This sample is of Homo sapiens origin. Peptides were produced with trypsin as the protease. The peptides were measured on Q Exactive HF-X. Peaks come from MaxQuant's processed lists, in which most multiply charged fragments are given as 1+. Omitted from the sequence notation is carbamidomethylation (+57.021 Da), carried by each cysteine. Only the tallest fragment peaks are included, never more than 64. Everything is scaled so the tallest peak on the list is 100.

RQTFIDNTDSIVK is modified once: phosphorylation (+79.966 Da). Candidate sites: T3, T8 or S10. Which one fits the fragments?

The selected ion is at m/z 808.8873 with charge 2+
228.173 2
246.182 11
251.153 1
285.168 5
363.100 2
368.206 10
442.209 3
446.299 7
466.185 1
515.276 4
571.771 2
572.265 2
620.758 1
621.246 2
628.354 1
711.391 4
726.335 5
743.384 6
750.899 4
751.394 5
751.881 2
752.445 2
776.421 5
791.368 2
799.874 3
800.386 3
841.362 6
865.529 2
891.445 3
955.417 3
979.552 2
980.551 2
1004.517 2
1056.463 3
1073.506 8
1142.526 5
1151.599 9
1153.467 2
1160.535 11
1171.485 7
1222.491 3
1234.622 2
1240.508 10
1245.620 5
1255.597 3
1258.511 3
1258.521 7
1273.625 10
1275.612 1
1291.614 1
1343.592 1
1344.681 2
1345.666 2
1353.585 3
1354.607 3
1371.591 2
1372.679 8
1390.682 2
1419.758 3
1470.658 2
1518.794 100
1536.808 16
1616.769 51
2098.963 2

Site assignment: T3 (RQT[+79.9663]FIDNTDSIVK). T3, not T8, is consistent with b5 at 726.335, b6 at 841.362 and y10 at 1151.599. What is seen for y4 at 446.299, y10 at 1151.599 and b9 at 1171.485 fits T3 and does not fit S10.

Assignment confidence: high, 99%
Ion assignments: 228.17: y2-H2O; 246.18: y2; 285.17: b2; 368.21: b3-H3PO4; 446.30: y4; 466.19: b3; 515.28: b4-H3PO4; 620.76: b10-H2O 2+; 621.25: b10-NH3 2+; 628.35: b5-H3PO4; 726.34: b5; 743.38: b6-H3PO4; 776.42: y7; 799.87: precursor-H2O 2+; 800.39: precursor-NH3 2+; 841.36: b6; 891.45: y8; 955.42: b7; 1004.52: y9; 1056.46: b8; 1073.51: b9-H3PO4; 1151.60: y10; 1153.47: b9-H2O; 1160.54: b10-H3PO4; 1171.49: b9; 1234.62: y11-H3PO4; 1240.51: b10-H2O; 1258.51: b10; 1273.63: b11-H3PO4; 1353.59: b11-H2O; 1371.59: b11; 1372.68: b12-H3PO4; 1470.66: b12; 1616.77: precursor